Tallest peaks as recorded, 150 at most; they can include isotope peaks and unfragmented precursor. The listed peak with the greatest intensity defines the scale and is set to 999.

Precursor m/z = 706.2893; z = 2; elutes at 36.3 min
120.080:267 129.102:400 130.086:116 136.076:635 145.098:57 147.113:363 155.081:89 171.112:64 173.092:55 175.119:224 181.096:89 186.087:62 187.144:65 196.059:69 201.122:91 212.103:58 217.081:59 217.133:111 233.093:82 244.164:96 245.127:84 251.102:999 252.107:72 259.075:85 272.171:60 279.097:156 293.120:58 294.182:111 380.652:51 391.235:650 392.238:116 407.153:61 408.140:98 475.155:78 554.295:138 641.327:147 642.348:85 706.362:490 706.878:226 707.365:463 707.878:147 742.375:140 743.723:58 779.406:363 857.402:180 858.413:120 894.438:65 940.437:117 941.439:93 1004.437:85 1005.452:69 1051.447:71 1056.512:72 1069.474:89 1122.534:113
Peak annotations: 147.113 = y1 +K | 294.182 = y2 +F | 391.235 = y3 +P | 554.295 = y4 +Y | 641.327 = y5 +S | 742.375 = y6 +T | 857.402 = y7 +D | 1004.437 = y8 +M(+15.99) | 279.097 = b2 +DY | 408.140 = b3 +E | 129.102 = y1-H2O | 130.086 = y1-NH3 | 940.437 = y8-CH4SO | 251.102 = a2 | 217.081 = internal DT | 217.133 = internal PF-CO | 245.127 = internal PF | 120.080 = Imm-F | 136.076 = Imm-Y | 252.107 = a2 iso1 | 392.238 = y3 iso1 | 858.413 = y7 iso1 | 941.439 = y8-CH4SO iso1
Potential peptides:
1. DYEM(+15.99)DTSYPFK	99%
Mods: oxidation on M4
Formula: C63H86N12O23S
Intensity explained: 58%
Bond coverage: 9 of 10
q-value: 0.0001
Observed mass: 1410.564 Da

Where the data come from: The sample under study is from Arabidopsis thaliana. Enzyme: trypsin. MS2 spectra: HCD, acquired on Orbitrap Exploris 480.